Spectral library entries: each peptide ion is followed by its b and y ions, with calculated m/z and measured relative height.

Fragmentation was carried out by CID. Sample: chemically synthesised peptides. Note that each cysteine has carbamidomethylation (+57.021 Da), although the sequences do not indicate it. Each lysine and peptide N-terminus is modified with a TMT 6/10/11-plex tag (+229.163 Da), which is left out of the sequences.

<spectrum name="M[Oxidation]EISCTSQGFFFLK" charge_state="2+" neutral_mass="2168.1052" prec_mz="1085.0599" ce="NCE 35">
<mz>376.276 377.206 489.360 506.248 601.842 619.332 636.428 706.364 775.897 783.497 866.395 896.961 930.565 967.443 987.586 1115.645 1182.533 1202.677 1239.555 1303.725 1386.623 1463.755 1533.692 1550.787 1663.872 1680.760 1792.914 1793.844</mz>
<i>70 13 45 22 2 27 60 12 5 73 22 3 27 18 100 28 25 57 12 52 22 42 30 97 45 18 22 43</i>
<ann>"y1" "b1" "y2" "b2" "y8++" "b3" "y3" "b4" "y11++" "y4" "b5" "y13++" "y5" "b6" "y6" "y7" "b8" "y8" "b9" "y9" "b10" "y10" "b11" "y11" "y12" "b12" "y13" "b13"</ann>
</spectrum>

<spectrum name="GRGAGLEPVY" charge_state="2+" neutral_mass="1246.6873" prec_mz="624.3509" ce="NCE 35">
<mz>281.150 314.690 371.232 378.202 435.753 443.293 484.280 533.814 571.351 628.373 741.457 870.500 1066.621</mz>
<i>3 3 9 15 97 3 73 100 3 1 11 55 4</i>
<ann>"y2" "b5++" "b6++" "y3" "b7++" "b2" "b8++" "b9++" "b4" "b5" "b6" "b7" "b9"</ann>
</spectrum>

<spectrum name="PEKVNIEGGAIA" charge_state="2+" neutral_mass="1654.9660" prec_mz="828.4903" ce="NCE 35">
<mz>456.266 570.363 634.884 663.395 691.906 727.424 783.966 813.523 912.592 1026.635 1139.719 1200.715 1268.761</mz>
<i>3 7 28 7 27 100 73 2 2 2 3 2 2</i>
<ann>"b2" "b6++" "b7++" "b8++" "b9++" "b10++" "b11++" "b3" "b4" "b5" "b6" "y10" "b7"</ann>
</spectrum>

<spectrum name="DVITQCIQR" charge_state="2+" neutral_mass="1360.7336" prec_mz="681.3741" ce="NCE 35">
<mz>288.650 303.178 345.197 416.262 444.266 557.350 576.292 658.397 704.351 786.456 805.398 918.483 946.487 1017.551 1059.571 1187.629</mz>
<i>1 5 100 29 57 77 18 57 15 34 64 72 47 64 21 25</i>
<ann>"y4++" "y2" "b1" "y3" "b2" "b3" "y4" "b4" "y5" "b5" "y6" "y7" "b6" "y8" "b7" "b8"</ann>
</spectrum>

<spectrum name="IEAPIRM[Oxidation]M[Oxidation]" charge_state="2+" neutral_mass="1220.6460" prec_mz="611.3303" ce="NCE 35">
<mz>313.089 343.254 455.290 472.297 528.807 543.334 679.327 750.364 753.471 879.406 909.572</mz>
<i>11 44 67 100 78 56 22 67 33 44 11</i>
<ann>"y2" "b1" "b6++" "b2" "b7++" "b3" "y5" "y6" "b5" "y7" "b6"</ann>
</spectrum>

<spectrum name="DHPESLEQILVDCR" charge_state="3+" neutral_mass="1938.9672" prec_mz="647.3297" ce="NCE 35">
<mz>335.150 345.197 354.679 398.195 450.177 452.239 454.737 482.256 516.761 519.259 549.245 573.303 579.309 583.288 616.819 639.830 662.329 681.340 696.372 708.351 729.867 745.906 775.413 795.383 798.396 803.420 883.435 903.472 908.468 1032.514 1037.510 1145.598 1165.569 1232.630</mz>
<i>35 27 13 10 18 2 9 25 9 53 41 4 4 100 10 23 59 3 65 11 25 33 29 9 15 20 11 18 6 8 7 1 2 3</i>
<ann>"y2" "b1" "b4++" "b5++" "y3" "y7++" "b6++" "b2" "y8++" "b7++" "y4" "y9++" "b3" "b8++" "y10++" "b9++" "y5" "y11++" "b10++" "b4" "y12++" "b11++" "y6" "b5" "y13++" "b12++" "b13++" "y7" "b6" "y8" "b7" "y9" "b8" "y10"</ann>
</spectrum>

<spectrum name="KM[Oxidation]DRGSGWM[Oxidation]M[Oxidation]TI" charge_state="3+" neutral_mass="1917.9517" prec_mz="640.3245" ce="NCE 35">
<mz>233.150 294.218 380.185 425.249 503.299 527.220 531.810 535.742 575.326 587.428 593.255 603.837 696.877 770.321 843.912 849.490 894.436 1070.476</mz>
<i>7 2 5 43 5 5 2 5 100 23 5 34 20 43 23 9 11 14</i>
<ann>"y2" "b1++" "y3" "b3++" "b4++" "y4" "b5++" "y9++" "b6++" "b1" "y10++" "b7++" "b8++" "y6" "b10++" "b3" "b11++" "y9"</ann>
</spectrum>

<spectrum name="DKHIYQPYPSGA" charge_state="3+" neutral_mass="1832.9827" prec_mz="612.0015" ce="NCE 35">
<mz>234.108 331.161 345.197 420.261 476.803 494.225 558.334 566.775 591.277 622.364 670.890 719.336 752.422 844.464</mz>
<i>1 26 2 2 4 1 13 2 10 45 3 1 100 3</i>
<ann>"y3" "y4" "b1" "b3++" "b4++" "y5" "b5++" "y10++" "y6" "b6++" "b7++" "y7" "b8++" "b10++"</ann>
</spectrum>

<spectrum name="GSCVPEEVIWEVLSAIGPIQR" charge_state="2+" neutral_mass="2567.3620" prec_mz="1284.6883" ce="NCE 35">
<mz>513.314 534.254 570.336 633.323 683.420 730.376 741.427 754.457 790.962 841.489 855.483 859.418 920.004 954.573 968.531 988.461 1053.641 1087.529 1141.596 1182.684 1200.613 1368.763 1386.693 1481.848 1515.735 1580.916 1614.803 1709.958 1727.888 1814.920 1885.957 1936.054 1999.041</mz>
<i>8 34 26 58 17 3 5 16 6 29 3 18 3 31 8 40 31 39 6 31 40 51 19 30 29 23 14 12 19 5 5 100 9</i>
<ann>"y4" "b3" "y5" "b4" "y6" "b5" "y13++" "y7" "y14++" "y8" "y15++" "b6" "y16++" "y9" "y17++" "b7" "y10" "b8" "y20++" "y11" "b9" "y12" "b10" "y13" "b11" "y14" "b12" "y15" "b13" "b14" "b15" "y17" "b16"</ann>
</spectrum>

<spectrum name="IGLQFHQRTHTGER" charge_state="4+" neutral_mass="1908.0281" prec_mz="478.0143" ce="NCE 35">
<mz>175.119 231.619 234.117 300.148 304.162 343.254 361.183 374.523 400.276 403.907 423.546 428.723 437.589 462.231 463.276 466.232 483.276 492.752 503.927 513.360 516.958 522.934 527.306 535.965 561.282 578.979 599.290 605.356 634.816 641.418 655.880 698.845 700.337 724.410 783.898 788.487</mz>
<i>12 3 3 3 3 4 9 42 28 7 13 13 8 46 51 11 16 70 3 43 4 8 8 18 64 100 5 5 84 46 4 8 5 5 3 20</i>
<ann>"y1" "y4++" "y6+++" "y5++" "y2" "b1" "y3" "y9+++" "b2" "b8+++" "y10+++" "y7++" "b9+++" "y4" "b6++" "y11+++" "b10+++" "y8++" "y12+++" "b3" "b11+++" "y13+++" "b7++" "b12+++" "y9++" "b13+++" "y5" "b8++" "y10++" "b4" "b9++" "y11++" "y6" "b10++" "y13++" "b5"</ann>
</spectrum>

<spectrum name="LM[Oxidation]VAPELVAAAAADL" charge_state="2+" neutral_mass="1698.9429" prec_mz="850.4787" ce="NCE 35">
<mz>343.254 389.203 589.358 602.314 660.395 701.383 757.448 814.467 886.491 943.509 999.575 1040.562 1098.643 1111.599 1169.680 1240.717 1311.754 1357.703</mz>
<i>50 25 25 50 87 50 100 75 25 50 12 37 100 25 62 62 37 12</i>
<ann>"b1" "y4" "b3" "y7" "b4" "y8" "b5" "y9" "b6" "y10" "b7" "y11" "b8" "y12" "b9" "b10" "b11" "y14"</ann>
</spectrum>